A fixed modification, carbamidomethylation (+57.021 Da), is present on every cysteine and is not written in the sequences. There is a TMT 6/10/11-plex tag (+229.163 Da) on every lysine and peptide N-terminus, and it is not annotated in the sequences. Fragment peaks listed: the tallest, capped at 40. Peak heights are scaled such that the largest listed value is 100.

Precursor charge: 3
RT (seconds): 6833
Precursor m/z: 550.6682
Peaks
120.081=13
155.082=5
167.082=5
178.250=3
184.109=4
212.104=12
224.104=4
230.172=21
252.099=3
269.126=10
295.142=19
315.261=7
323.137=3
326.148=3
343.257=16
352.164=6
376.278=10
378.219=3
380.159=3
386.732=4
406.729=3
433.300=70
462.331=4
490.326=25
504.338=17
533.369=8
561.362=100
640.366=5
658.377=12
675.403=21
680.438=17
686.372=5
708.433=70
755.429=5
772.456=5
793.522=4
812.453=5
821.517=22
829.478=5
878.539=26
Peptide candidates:
- LFAFLGPNGAGK | 0.98
Theoretical neutral mass: 1648.9707 Da
Intensity explained: 90%
Bond coverage: 10 of 11
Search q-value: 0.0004
Species: Desulfitobacterium hafniense
Neutral mass: 1648.983 Da
Residues whose order the peaks leave open: N8-G9
Peak assignments: b3 at 561.362 | b4 at 708.433 | y2 at 433.300 | b6 at 878.539 | b2 at 490.326 | b5 at 821.517 | cleaved tag at 230.172 | y5 at 675.403 | y3 at 504.338 | a4 at 680.438 | b1 at 343.257 | imm. F at 120.081 | y5-NH3 at 658.377 | int. PN at 212.104 | int. GPN at 269.126 | y1 at 376.278 | a3 at 533.369 | a1 at 315.261 | y6-NH3 at 755.429 | y7-NH3 at 812.453 | y6 at 772.456 | int. GP at 155.082 | y7 at 829.478 | a5 at 793.522 | y6++ at 386.732 | int. PN-CO at 184.109 | a2 at 462.331 | int. GPNG at 326.148 | y7-NH3++ at 406.729 | y6-NH3++ at 378.219

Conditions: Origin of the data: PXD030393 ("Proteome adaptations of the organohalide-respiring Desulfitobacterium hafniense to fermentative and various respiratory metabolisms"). Sample: Desulfitobacterium hafniense DCB-2. Recorded for this sample: strain: DCB-2; material: cells; extract: OFF-Gel peptide fraction; fraction: 12. Enzyme: trypsin. MS2 spectra: HCD, acquired on Orbitrap Fusion Lumos.